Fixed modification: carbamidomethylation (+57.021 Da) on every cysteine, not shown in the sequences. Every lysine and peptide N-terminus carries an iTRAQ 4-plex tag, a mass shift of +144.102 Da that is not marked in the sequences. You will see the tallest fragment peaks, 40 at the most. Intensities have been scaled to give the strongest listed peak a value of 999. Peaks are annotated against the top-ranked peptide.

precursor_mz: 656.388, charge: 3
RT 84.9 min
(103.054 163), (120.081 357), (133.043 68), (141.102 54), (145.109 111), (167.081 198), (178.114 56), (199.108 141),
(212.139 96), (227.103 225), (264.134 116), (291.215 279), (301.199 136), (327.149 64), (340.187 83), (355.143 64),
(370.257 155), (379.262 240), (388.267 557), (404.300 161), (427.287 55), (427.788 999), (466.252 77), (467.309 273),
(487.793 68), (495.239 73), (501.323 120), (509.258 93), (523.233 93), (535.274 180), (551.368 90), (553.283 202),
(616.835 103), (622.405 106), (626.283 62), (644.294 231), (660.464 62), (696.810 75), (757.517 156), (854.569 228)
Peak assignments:
120.081,immonium F
291.215,y1+
404.300,y2+
145.109,intact tag
622.405,y4+
616.835,b8++
551.368,y3+
487.793,b6++
Sequences that fit:
* KVESLQ[+0.9840]EEIAFLK | probable
Intensity explained: 19%; Bonds covered: 6 of 12; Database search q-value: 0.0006; Neutral mass: 1966.142 Da; Order not shown by the fragments: K1-Q6

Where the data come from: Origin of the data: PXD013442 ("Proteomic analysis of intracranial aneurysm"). Sampled organism(s): Homo sapiens. The sample: material: brain vessel tissue; groups in itraq mix: control and three intracranial aneurysm subgroups (pooled). enzyme=trypsin. Spectra from LTQ Orbitrap, fragmentation method HCD.